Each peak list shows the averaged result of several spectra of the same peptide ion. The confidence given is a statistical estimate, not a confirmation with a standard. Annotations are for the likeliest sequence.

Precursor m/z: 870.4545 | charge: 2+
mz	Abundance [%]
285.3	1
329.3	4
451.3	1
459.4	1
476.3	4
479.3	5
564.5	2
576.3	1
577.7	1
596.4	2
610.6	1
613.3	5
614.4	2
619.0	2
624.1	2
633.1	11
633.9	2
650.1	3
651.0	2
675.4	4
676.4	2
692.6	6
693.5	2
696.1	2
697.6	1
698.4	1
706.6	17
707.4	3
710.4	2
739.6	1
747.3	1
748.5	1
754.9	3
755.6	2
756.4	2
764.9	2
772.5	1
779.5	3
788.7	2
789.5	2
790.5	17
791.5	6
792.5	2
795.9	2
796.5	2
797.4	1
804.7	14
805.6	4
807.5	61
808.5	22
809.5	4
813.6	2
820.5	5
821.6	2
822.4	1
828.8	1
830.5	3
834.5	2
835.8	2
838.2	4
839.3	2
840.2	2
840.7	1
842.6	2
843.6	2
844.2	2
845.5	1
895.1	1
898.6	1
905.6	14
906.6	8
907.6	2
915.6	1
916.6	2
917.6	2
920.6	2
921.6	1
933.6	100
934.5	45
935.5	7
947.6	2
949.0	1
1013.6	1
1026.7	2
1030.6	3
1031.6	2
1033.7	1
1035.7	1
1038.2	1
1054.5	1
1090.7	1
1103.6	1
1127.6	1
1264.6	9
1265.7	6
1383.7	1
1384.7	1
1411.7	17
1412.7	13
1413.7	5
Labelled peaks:
329.3,y(3)
613.3,y(5)
614.4,y(5) isotope
633.1,b(11)++ or b(5)-NH3
706.6,b(12)++
789.5,y(7)-H2O
790.5,y(7)-NH3
791.5,y(7)-NH3 isotope
804.7,b(14)++
807.5,y(7)
808.5,y(7) isotope
820.5,b(7)
821.6,b(7) isotope
905.6,a(8)
933.6,b(8)
934.5,b(8) isotope
1030.6,b(9)
1031.6,b(9) isotope
1264.6,b(11)
1265.7,b(11) isotope
1411.7,b(12)
1412.7,b(12) isotope
Possible sequences:
1) WYGSRGLIPPHFPVN: 99%
PTMs: none | Bonds covered: 7 of 14 | Protein match: Sulfide:quinone oxidoreductase, mitochondrial (hmt2, O94284) | Protein's organism: Schizosaccharomyces pombe | Order not shown by the fragments: W1-L7, P13-V14

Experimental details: Biological source: Schizosaccharomyces pombe. MS2 fragmentation method: CID. Low-resolution MS/MS; allow 0.5 m/z on fragment masses.